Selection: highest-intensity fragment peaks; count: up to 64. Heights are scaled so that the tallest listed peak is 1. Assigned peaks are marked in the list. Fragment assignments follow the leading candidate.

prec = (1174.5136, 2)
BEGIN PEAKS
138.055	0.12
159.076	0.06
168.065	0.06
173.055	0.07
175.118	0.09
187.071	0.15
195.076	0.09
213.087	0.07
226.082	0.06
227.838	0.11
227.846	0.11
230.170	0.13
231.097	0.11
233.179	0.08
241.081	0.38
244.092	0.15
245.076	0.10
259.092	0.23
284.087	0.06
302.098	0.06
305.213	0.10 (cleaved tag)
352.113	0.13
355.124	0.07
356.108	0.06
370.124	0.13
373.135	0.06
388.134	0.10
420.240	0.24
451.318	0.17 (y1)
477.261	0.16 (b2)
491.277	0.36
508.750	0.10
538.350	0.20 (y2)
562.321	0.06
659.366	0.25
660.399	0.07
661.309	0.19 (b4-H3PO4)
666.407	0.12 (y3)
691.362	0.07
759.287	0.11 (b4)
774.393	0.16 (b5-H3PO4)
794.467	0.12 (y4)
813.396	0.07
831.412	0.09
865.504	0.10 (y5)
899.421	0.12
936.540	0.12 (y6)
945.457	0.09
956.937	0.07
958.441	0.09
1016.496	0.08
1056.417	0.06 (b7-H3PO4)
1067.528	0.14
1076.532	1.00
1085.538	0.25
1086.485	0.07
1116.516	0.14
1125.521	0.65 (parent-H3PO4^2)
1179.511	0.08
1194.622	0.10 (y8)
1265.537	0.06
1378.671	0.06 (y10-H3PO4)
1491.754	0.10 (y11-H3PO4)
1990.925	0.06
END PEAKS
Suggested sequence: (tmtpro)-GDS(ph)DIS(ph)DEEAAQQSK(tmtpro) 98%
Modified residues: a TMTpro tag on the N-terminus, phosphorylation on S3, phosphorylation on S6 and a TMTpro tag on K15
Molecular formula: C77[13C]14H150N20[15N]4O43P2
Monoisotopic mass: 2347.0115 Da
Mass error: +0.5 ppm
Explained intensity: 28%
Cleavages seen: 9 of 14
From protein: Zinc finger CCCH domain-containing protein 13 (ZC3H13, Q5T200)
Measured neutral mass: 2347.013 Da
Order taken from the database: G1-D2, S3-D4, I5-D7

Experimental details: Species sampled: Homo sapiens. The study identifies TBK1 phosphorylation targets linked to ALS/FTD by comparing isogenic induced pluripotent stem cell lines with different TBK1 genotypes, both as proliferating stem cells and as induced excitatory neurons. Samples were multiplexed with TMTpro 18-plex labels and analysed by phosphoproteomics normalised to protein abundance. Recorded for this sample: method: TMTpro 18-plex, Orbitrap HCD MS2. Protein digestion was performed with trypsin. Precursors were fragmented using HCD.